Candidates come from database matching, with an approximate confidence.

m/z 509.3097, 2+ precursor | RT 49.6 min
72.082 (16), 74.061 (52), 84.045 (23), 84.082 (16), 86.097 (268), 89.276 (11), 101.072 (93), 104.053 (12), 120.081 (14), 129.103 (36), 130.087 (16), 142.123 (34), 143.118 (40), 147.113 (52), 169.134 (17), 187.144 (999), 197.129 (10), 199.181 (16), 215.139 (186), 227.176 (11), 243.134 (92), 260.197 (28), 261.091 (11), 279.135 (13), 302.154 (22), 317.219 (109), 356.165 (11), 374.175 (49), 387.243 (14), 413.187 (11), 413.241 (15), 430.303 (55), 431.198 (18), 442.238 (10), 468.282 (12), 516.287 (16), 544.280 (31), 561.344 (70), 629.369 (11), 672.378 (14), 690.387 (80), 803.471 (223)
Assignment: unidentified
Precursor neutral mass: 1016.605 Da

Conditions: Sample conditions: material: dried whole insect powder. Protein cleavage by trypsin. The measurements were made on Q Exactive HF.